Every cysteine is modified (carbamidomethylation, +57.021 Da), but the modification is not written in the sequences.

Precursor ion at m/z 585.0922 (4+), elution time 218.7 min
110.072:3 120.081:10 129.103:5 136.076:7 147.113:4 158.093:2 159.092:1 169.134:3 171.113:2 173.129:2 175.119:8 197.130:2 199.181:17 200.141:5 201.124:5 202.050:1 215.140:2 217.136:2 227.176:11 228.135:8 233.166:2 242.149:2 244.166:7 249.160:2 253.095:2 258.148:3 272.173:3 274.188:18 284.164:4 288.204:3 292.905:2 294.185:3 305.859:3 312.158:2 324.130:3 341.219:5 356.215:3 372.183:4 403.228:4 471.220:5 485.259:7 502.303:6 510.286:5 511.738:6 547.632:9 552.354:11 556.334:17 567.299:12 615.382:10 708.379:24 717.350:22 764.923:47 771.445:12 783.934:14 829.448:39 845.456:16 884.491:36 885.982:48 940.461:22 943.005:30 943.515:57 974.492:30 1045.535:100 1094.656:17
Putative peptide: ILLLNLELELKAEKENAEVR
ID confidence: 0.99
Also possible: none in contention
Molecular formula: C104H181N27O33
Calculated monoisotopic mass: 2336.3315 Da
Matched intensity: 65%
Bond coverage: 13 of 19
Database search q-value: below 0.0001
Source protein: T-complex protein 1 subunit eta (BN1205_054440, A0A125YFZ4)
Location: 239-258
Observed mass: 2336.340 Da
Fragment assignments:
110.072 3 ?
120.081 10 ?
129.103 5 ?
136.076 7 ?
147.113 4 ?
158.093 2 y1-NH3
159.092 1 ?
169.134 3 ?
171.113 2 ?
173.129 2 ?
175.119 8 y1
197.130 2 ?
199.181 17 a2
200.141 5 int KA
201.124 5 ?
202.050 1 ?
215.140 2 ?
217.136 2 ?
227.176 11 b2
228.135 8 int LN
233.166 2 ?
242.149 2 ?
244.166 7 ?
249.160 2 ?
253.095 2 ?
258.148 3 ?
272.173 3 ?
274.188 18 y2
284.164 4 ?
288.204 3 ?
292.905 2 ?
294.185 3 ?
305.859 3 ?
312.158 2 ?
324.130 3 ?
341.219 5 int LLN
356.215 3 ?
372.183 4 ?
403.228 4 y3
471.220 5 ?
485.259 7 int LELE
502.303 6 ?
510.286 5 y13+++
511.738 6 ?
547.632 9 ?
552.354 11 ?
556.334 17 ?
567.299 12 ?
615.382 10 ?
708.379 24 y12++
717.350 22 y6
764.923 47 y13++
771.445 12 ?
783.934 14 ?
829.448 39 y14++
845.456 16 y7
884.491 36 ?
885.982 48 y15++
940.461 22 ?
943.005 30 y16++
943.515 57 y16++ M+1
974.492 30 y8
1045.535 100 y9
1094.656 17 ?

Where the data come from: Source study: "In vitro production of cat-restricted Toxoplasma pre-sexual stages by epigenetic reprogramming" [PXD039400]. Species in the dataset: Homo sapiens and Toxoplasma gondii RH. Conditions of this sample: strain: RH AP2XII-1 mAID / AP2XI-2 mAID; material: infected human foreskin fibroblast cells; genotype: AP2XII-1 and AP2XI-2 conditional double knockdown (auxin-inducible degron); treatment: indole-3-acetic acid (AP2 depletion); time: 48 h; medium: DMEM with 10% fetal bovine serum. The sample was digested using trypsin. The instrument in this experiment was Q Exactive HF.